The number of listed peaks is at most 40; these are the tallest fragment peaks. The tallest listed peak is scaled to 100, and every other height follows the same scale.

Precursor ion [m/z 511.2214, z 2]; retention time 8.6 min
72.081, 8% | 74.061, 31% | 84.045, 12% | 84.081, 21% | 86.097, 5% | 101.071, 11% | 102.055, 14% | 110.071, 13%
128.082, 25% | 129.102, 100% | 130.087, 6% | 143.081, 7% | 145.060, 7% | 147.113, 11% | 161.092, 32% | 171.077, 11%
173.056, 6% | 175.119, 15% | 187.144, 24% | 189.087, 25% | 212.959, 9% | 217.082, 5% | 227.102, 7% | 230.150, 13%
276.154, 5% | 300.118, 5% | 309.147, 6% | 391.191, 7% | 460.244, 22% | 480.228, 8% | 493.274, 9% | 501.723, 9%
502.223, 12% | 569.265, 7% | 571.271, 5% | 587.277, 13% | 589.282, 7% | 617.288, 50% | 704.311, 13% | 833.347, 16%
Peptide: TSEDEPSEK - 0.99
Modified residues: none
Chemical formula: C40H64N10O21
Monoisotopic mass: 1020.4247 Da
Error: +3.4 ppm
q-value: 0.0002
Protein match: Fructose-1,6-bisphosphatase isozyme 2 (FBP2, Q2KJJ9)
Protein's organism: Bos taurus
Measured neutral mass: 1020.428 Da
Peak annotations:
72.081, 8% = ? | 74.061, 31% = a(1) | 84.045, 12% = immonium E-H2O | 84.081, 21% = immonium K-NH3 | 86.097, 5% = ? | 101.071, 11% = ? | 102.055, 14% = immonium E | 110.071, 13% = ?
128.082, 25% = ? | 129.102, 100% = y(1)-H2O | 130.087, 6% = y(1)-NH3 | 143.081, 7% = ? | 145.060, 7% = ? | 147.113, 11% = y(1) | 161.092, 32% = a(2) | 171.077, 11% = b(2)-H2O
173.056, 6% = ? | 175.119, 15% = ? | 187.144, 24% = ? | 189.087, 25% = b(2) | 212.959, 9% = ? | 217.082, 5% = ? | 227.102, 7% = ? | 230.150, 13% = ?
276.154, 5% = y(2) | 300.118, 5% = b(3)-H2O | 309.147, 6% = ? | 391.191, 7% = ? | 460.244, 22% = y(4) | 480.228, 8% = ? | 493.274, 9% = ? | 501.723, 9% = ?
502.223, 12% = parent-H2O(2+) | 569.265, 7% = ? | 571.271, 5% = y(5)-H2O | 587.277, 13% = ? | 589.282, 7% = y(5) | 617.288, 50% = ? | 704.311, 13% = y(6) | 833.347, 16% = y(7)

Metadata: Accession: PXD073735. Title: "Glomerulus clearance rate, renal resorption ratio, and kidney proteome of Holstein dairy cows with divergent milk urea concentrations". The specimen is from Bos taurus. Peptides were generated by digestion with trypsin. Instrument for these spectra: Q Exactive HF.